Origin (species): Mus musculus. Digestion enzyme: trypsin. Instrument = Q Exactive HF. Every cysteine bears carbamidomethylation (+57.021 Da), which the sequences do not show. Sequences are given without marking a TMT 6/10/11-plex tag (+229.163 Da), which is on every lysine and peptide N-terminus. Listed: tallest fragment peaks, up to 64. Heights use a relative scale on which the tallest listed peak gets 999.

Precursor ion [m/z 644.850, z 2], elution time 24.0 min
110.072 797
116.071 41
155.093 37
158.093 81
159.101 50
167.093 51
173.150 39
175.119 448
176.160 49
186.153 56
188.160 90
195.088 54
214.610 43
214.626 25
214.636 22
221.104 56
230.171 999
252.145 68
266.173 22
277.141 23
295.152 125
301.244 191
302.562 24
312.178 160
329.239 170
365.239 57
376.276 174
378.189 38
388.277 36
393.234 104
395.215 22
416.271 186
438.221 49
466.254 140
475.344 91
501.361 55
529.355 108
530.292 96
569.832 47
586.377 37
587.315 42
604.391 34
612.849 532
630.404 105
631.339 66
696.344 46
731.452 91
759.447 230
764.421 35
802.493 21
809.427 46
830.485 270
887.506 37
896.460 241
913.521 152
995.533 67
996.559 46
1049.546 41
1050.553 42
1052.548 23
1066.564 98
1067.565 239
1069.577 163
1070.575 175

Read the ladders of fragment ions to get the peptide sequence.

The precursor, m/z 644.850 with charge state 2+, has neutral mass 1287.685 Da.

b ladder from the N-terminus, baseline proton = 1.007:
b1 329.239: +328.232 = V with the terminal +229.16
b2 416.271: +87.032 = S
b3 529.355: +113.084 = L/I
b4 630.404: +101.049 = T
b5 759.447: +129.043 = E
b6 830.485: +71.038 = A
From the last b ion up to MH+ less water: 440.20 = a gap (residues unknown)

What the steps support is VSLTEA<440.20>; they leave the rest open. L is written for L/I.

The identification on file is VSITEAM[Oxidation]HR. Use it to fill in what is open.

M[Oxidation]HR weighs 440.195, for the gap of 440.20.
Calculated mass 1287.681 Da; observed 1287.685 Da.

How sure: 0.99
Fragment annotation: immonium H = 110.072; y(1)-NH3 = 158.093; y(1) = 175.119; tag ion = 230.171; y(2)-NH3 = 295.152; a(1) = 301.244; y(2) = 312.178; b(1) = 329.239; a(2) = 388.277; y(3)-CH4SO = 395.215; b(2) = 416.271; y(4)-CH4SO = 466.254; a(3) = 501.361; b(3) = 529.355; parent-CH4SO(2+) = 612.849; b(4) = 630.404; y(6)-CH4SO = 696.344; a(5) = 731.452; b(5) = 759.447; a(6) = 802.493; y(7)-CH4SO = 809.427; b(6) = 830.485; y(8)-CH4SO = 896.460; b(7)-CH4SO = 913.521